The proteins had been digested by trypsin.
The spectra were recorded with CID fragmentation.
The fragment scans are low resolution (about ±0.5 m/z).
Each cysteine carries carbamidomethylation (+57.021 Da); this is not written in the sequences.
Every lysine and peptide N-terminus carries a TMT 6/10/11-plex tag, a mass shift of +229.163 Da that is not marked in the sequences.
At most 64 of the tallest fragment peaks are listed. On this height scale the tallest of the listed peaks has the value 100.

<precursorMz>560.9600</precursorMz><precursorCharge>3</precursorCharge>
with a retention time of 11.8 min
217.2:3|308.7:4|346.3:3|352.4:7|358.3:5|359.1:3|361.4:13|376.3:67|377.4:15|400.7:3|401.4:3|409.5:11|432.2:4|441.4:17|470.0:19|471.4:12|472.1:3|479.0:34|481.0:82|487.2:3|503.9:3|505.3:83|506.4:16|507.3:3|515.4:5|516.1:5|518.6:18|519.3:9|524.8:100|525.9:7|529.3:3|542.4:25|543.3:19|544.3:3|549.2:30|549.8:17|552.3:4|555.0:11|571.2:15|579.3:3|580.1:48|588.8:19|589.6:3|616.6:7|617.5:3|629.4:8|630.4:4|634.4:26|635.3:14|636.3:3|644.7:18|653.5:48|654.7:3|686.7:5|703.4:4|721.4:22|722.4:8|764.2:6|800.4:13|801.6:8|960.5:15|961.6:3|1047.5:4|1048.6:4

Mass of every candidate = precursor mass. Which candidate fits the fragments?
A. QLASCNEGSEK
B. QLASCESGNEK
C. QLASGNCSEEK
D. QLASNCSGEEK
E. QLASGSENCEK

C; QLASGNCSEEK. Matching b and y ions: 6 for A, 6 for B, 14 for C, 10 for D and 7 for E.

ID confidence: 0.99
Annotated peaks: 505.3 = y2, 481.0 = b7(2+), 376.3 = y1, 580.1 = b9-18(2+), 653.5 = b10(2+), 634.4 = y3, 542.4 = b3, 721.4 = y4, 588.8 = b9(2+), 441.4 = y5(2+), 506.4 = y2+i, 960.5 = b7, 377.4 = y1+i, 635.3 = y3+i, 361.4 = y4(2+), 800.4 = b6, 471.4 = b2, 555.0 = precursor-18(3+), 629.4 = b4, 722.4 = y4+i, 801.6 = b6+i, 515.4 = b8-18(2+), 703.4 = y4-18, 1047.5 = b8, 630.4 = b4+i, 961.6 = b7+i, 400.7 = b6(2+), 487.2 = y2-18